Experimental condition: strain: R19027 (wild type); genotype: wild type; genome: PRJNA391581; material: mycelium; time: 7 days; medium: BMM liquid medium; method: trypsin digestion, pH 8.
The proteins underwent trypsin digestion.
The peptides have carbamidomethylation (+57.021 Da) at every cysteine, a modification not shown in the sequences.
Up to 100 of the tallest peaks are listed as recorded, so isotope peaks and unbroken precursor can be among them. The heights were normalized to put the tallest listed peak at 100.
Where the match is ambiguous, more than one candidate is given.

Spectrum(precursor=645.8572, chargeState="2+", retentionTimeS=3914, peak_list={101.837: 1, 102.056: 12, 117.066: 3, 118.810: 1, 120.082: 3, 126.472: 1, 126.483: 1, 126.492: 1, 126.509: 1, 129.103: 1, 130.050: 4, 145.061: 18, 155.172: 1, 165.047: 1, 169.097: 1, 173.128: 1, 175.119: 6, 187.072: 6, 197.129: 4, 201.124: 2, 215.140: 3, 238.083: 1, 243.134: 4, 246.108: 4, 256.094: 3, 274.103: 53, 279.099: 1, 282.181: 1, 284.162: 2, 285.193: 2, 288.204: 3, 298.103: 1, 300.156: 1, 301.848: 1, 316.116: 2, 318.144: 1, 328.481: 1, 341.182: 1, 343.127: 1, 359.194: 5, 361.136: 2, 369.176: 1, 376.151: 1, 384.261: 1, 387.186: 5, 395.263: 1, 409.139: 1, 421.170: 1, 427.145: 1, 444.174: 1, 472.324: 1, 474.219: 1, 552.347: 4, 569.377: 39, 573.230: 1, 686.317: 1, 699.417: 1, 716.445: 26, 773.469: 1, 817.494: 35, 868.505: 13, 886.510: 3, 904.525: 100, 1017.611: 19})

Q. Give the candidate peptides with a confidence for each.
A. SGEISTFPALLR (high)

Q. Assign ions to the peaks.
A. immonium E at 102.06 | a2 at 117.07 | immonium F at 120.08 | b2 at 145.06 | internal PA at 169.10 | internal IS-CO at 173.13 | y1 at 175.12 | internal GE at 187.07 | internal IS at 201.12 | internal EI-CO at 215.14 | internal EI at 243.13 | a3 at 246.11 | b3-H2O at 256.09 | b3 at 274.10 | internal PAL at 282.18 | y2 at 288.20 | internal GEI at 300.16 | a4 at 359.19 | b4-H2O at 369.18 | y3-NH3 at 384.26 | b4 at 387.19 | internal PALL at 395.26 | y4 at 472.32 | b5 at 474.22 | y5-NH3 at 552.35 | y5 at 569.38 | y6-NH3 at 699.42 | y6 at 716.45 | y7 at 817.49 | y8-H2O at 886.51 | y8 at 904.53 | y9 at 1017.61

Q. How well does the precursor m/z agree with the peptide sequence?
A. That is an error of +1.5 ppm, since the calculated m/z is 645.8563.

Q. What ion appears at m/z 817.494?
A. m/z 817.494 corresponds to y7, i.e. the last 7 residues (TFPALLR), charge 1+.

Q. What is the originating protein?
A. Uncharacterized protein (SMACR_00106, A0A8S8ZUU5), residues 74 to 85.

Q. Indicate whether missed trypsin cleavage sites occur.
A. Zero.